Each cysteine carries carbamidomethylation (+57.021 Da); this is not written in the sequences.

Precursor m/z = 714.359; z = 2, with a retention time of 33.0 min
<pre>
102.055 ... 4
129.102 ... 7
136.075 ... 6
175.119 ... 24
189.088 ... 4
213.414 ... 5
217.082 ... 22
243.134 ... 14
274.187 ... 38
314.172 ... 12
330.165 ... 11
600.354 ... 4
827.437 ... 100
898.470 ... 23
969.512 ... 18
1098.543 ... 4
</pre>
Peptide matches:
#1 SELEAAPAGAAADVR - near certain
Modified residues: none
Elemental formula: C59H98N18O23
Explained intensity: 93%
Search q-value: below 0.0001
Observed mass: 1426.703 Da
Stretches of unproven order: S1-E2, P7-D13
Annotated peaks:
<pre>
102.055 ... 4 imm(E)
129.102 ... 7 ?
136.075 ... 6 ?
175.119 ... 24 y1
189.088 ... 4 a2
213.414 ... 5 ?
217.082 ... 22 b2
243.134 ... 14 int EL
274.187 ... 38 y2
314.172 ... 12 int LEA
330.165 ... 11 b3
600.354 ... 4 ?
827.437 ... 100 y9
898.470 ... 23 y10
969.512 ... 18 y11
1098.543 ... 4 y12
</pre>

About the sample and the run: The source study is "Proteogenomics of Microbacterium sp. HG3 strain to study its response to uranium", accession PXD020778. Organism(s): Microbacterium sp. The sample: strain: HG3. The peptides come from proteins digested with trypsin. Measurements were performed with Q Exactive HF as the instrument.